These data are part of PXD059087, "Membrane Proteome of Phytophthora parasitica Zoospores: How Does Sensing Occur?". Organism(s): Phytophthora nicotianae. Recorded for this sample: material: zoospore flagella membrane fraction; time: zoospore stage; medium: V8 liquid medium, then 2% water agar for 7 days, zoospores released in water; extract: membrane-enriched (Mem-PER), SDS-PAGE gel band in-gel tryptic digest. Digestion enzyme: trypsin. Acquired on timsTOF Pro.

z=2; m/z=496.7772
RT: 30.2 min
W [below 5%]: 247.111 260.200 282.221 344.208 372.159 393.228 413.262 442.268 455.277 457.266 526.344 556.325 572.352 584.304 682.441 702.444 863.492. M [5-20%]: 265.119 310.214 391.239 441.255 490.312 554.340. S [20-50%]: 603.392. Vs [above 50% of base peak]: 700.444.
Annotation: 260.200 [y2+ +LK], 391.239 [y3+ +M], 490.312 [y4+ +V], 603.392 [y5+ +L], 700.444 [y6+ +P], 863.492 [y7+ +Y], 372.159 [b3-H2O+], 584.304 [b5-H2O+], 265.119 [a2+], 310.214 [int. PLV], 441.255 [int. PLVM], 554.340 [int. PLVML]
Top candidate: EYPLVMLK (prob. 99%)
PTMs: none; Explained intensity: 87%; Bonds covered: 6 of 7; Neutral mass: 991.540 Da; Order not fixed by the main ion series: L7-K8